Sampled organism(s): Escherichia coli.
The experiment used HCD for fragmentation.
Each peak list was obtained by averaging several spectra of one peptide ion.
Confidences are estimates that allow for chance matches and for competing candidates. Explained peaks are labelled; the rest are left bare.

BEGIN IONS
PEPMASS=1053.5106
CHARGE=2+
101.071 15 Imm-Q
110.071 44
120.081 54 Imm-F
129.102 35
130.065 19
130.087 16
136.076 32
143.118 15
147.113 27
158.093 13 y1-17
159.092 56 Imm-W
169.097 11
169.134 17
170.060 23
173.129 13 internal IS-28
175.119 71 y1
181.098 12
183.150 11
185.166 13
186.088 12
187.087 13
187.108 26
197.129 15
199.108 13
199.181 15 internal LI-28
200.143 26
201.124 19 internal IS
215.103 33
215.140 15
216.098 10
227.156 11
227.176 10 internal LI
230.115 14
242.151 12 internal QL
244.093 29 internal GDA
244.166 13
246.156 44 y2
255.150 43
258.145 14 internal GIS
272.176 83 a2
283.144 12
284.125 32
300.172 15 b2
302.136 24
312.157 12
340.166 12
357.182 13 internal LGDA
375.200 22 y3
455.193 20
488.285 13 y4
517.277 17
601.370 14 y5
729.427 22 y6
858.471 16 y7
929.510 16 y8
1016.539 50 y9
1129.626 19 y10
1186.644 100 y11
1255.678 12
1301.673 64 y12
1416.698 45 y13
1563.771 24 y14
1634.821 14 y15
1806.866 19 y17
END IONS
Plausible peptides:
1. WLGDAFDN(deam)GISAEQLIEAR: 0.99
Chemical formula: C93H140N24O32; Source protein: Bifunctional uridylyltransferase/uridylyl-removing enzyme (glnD, P27249); Location: 46-64; Species: Escherichia coli